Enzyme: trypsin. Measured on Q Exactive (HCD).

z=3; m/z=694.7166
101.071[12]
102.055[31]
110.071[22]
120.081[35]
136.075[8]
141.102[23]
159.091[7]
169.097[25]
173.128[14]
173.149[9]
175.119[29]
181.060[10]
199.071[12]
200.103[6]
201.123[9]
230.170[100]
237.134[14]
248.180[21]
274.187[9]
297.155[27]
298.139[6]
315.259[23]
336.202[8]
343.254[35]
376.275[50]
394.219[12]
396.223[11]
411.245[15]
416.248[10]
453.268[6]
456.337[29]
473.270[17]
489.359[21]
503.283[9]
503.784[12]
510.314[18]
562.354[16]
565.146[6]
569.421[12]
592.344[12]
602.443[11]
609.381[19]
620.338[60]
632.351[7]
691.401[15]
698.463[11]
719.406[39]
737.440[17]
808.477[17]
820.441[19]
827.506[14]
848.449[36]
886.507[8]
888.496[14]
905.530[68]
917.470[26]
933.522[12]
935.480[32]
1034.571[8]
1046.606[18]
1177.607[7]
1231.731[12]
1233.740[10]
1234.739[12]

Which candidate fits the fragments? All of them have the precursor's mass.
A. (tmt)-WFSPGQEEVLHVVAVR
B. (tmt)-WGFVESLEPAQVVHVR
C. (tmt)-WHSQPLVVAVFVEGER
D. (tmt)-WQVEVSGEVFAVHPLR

The answer is B.

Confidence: very strong
What each peak is: imm(Q) = 101.071 | imm(E) = 102.055 | imm(H) = 110.071 | imm(F) = 120.081 | internal PA-CO = 141.102 | imm(W) = 159.091 | internal PA = 169.097 | internal SL-CO = 173.128 | y1+ = 175.119 | internal AQ = 200.103 | internal SL = 201.123 | whole tag = 230.170 | internal VH = 237.134 | y2+ = 274.187 | internal PAQ = 297.155 | internal EPA = 298.139 | internal VVH = 336.202 | y3-NH3+ = 394.219 | internal PAQV = 396.223 | y3+ = 411.245 | b1+ = 416.248 | y8++ = 453.268 | b2+ = 473.270 | y4+ = 510.314 | a3+ = 592.344 | y5+ = 609.381 | b3+ = 620.338 | internal PAQVVH = 632.351 | b4+ = 719.406 | y6+ = 737.440 | y7+ = 808.477 | b5+ = 848.449 | y8-NH3+ = 888.496 | y8+ = 905.530 | b6-H2O+ = 917.470 | b6+ = 935.480 | y9+ = 1034.571 | b8+ = 1177.607
Probable co-eluting peptide: (tmt)-ILIEEWK(tmt), 2+, precursor 694.93. Ions: y1+ = 376.275 | b2+ = 456.337 | y2+ = 562.354 | b3+ = 569.421 | y3+ = 691.401 | b4+ = 698.463 | y4+ = 820.441 | b5+ = 827.506 | y5+ = 933.522 | y6+ = 1046.606